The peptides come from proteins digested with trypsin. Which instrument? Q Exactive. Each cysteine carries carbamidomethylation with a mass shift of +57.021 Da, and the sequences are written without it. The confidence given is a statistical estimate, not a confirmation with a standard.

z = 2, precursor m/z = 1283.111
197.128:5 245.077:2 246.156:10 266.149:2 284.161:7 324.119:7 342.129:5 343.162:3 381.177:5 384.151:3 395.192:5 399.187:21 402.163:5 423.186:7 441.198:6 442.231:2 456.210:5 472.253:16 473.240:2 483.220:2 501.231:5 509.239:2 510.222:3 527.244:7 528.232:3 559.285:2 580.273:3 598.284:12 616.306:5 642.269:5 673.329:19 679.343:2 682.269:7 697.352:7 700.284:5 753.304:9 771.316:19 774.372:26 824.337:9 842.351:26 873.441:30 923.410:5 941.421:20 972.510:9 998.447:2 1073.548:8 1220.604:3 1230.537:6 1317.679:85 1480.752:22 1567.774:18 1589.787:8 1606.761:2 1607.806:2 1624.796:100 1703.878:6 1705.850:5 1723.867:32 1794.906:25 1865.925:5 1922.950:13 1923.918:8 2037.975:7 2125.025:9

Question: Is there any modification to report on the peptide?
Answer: None to report.

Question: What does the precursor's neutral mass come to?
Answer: M = (m/z − 1.00728) × 2 = 2564.207 Da.

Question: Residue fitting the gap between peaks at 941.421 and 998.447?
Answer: Delta = 57.026; match: glycine (G) (residue mass 57.021).

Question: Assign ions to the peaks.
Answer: 246.156 y2, 472.253 y4, 559.285 y5, 616.306 y6, 673.329 y7, 774.372 y8, 873.441 y9, 972.510 y10, 1073.548 y11, 1317.679 y13, 1480.752 y14, 1567.774 y15, 1624.796 y16, 1723.867 y17, 1794.906 y18, 1865.925 y19, 1922.950 y20, 2037.975 y21, 2125.025 y22, 245.077 b2, 342.129 b3, 441.198 b4, 528.232 b5, 700.284 b7, 771.316 b8, 842.351 b9, 941.421 b10, 998.447 b11, 1705.850 y17-H2O, 324.119 b3-H2O, 423.186 b4-H2O, 510.222 b5-H2O, 682.269 b7-H2O, 753.304 b8-H2O, 824.337 b9-H2O, 923.410 b10-H2O, 1230.537 b13-H2O, 197.128 internal PV, 266.149 internal PVS-H2O, 284.161 internal PVS, 399.187 internal DPVS, 456.210 internal PVSDG, 509.239 internal YPFT, 527.244 internal PVSDGA

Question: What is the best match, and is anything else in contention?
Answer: EDPVSDGAAVGSYPFTVVTGGSPEAR, very high, 99%

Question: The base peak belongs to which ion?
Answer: m/z 1624.796 is assigned as y16, that is, the last 16 residues (GSYPFTVVTGGSPEAR), charge 1+.

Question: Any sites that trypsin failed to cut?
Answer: None present.

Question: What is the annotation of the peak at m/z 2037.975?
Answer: Ion: y21. m/z: 2037.975. Corresponds to the last 21 residues (DGAAVGSYPFTVVTGGSPEAR), charge 1+.